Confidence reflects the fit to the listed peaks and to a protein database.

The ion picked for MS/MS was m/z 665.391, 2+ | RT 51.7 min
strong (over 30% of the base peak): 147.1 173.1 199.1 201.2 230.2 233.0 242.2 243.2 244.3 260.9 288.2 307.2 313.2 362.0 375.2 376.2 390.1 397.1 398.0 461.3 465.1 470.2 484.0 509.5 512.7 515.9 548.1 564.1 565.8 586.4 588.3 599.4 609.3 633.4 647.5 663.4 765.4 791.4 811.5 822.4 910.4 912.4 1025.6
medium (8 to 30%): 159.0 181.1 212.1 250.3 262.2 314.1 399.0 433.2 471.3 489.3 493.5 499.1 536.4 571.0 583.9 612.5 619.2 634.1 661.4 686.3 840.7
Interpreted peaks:
- 288.2: y2 +LR
- 663.4: y5 +PMM(ox)
- 791.4: y6 +K
- 509.5: y8²⁺ +IL
- 242.2: b2 +LQ
- 313.2: b3 +A
Rank 1: LQAILKPMM(ox)LR
Posterior probability: 60%
Other candidates: LQAILKPM(ox)MLR, probability 40%
Neutral mass: 1328.767 Da

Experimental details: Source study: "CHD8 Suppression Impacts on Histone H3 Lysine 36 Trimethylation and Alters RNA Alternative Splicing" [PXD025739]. The sample under study is from Homo sapiens. Conditions of this sample: strain: iPSC-derived neural progenitor line GM8330-8; material: nuclear fraction; treatment: CHD8 immunoprecipitation (antibody NB100-60418, C-terminal); extract: co-immunoprecipitate, in-gel trypsin digest. The protease here was trypsin. MS/MS on Orbitrap Fusion, fragmentation by HCD. Fragment masses are of low resolution, good to about 0.5 m/z.